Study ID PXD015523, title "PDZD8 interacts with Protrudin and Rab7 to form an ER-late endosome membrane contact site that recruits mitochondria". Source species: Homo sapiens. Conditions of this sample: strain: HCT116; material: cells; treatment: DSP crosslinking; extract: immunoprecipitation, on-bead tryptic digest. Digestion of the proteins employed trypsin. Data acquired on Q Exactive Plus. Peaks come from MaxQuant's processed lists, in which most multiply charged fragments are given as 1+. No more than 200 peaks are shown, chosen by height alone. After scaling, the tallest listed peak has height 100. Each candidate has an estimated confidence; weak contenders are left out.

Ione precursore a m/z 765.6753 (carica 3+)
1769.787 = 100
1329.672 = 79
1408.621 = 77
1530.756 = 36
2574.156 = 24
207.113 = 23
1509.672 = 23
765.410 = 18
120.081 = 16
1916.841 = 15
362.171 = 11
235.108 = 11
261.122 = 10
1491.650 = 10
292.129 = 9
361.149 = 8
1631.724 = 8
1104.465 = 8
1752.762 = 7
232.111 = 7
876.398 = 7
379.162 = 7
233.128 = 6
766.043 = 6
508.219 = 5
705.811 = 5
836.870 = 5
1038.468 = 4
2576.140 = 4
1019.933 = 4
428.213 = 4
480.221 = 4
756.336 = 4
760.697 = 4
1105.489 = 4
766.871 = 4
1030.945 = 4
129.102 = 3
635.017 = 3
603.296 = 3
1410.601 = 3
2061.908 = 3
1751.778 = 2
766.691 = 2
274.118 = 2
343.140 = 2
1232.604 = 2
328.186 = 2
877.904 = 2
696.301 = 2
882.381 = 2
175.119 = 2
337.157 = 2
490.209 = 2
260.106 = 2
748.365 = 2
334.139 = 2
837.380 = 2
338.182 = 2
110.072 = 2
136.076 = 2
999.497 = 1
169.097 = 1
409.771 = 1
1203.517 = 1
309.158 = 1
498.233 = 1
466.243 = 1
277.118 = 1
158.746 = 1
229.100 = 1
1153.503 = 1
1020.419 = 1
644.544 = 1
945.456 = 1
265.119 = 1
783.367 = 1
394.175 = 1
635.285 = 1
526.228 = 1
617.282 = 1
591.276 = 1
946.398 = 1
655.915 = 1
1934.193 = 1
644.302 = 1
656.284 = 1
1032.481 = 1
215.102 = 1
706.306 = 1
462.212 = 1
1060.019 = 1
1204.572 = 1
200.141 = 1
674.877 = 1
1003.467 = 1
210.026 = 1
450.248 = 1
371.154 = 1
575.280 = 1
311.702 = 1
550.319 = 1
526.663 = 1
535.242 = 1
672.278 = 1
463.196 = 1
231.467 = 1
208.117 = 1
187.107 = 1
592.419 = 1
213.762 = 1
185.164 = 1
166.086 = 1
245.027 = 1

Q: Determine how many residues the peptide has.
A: 20 residues.

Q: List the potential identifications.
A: SFGSFPYTPSADSNSFHQYR
Confidence: high, 99%
Not ruled out: -

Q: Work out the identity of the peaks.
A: y(15) 1769.787, y(12) 1408.621, a(2) 207.113, y(13) 1509.672, imm. F 120.081, y(16) 1916.841, int. PYT 362.171, b(2) 235.108, int. PY 261.122, y(13)-H2O 1491.650, b(3) 292.129, b(4)-H2O 361.149, y(15)-NH3 1752.762, y(15)-H2O++ 876.398, b(4) 379.162, int. PY-CO 233.128, b(5)-H2O 508.219, y(14)++ 836.870, y(8) 1038.468, y(4) 603.296, y(15)-H2O 1751.778, b(3)-H2O 274.118, y(12)-NH3++ 696.301, y(1) 175.119, y(14)++ isotope 837.380, y(2) 338.182, imm. H 110.072, imm. Y 136.076, a(5) 498.233, y(3) 466.243, y(9) 1153.503, int. YT 265.119, b(5) 526.228, y(11)++ 656.284, int. PSAD 371.154, a(2) isotope 208.117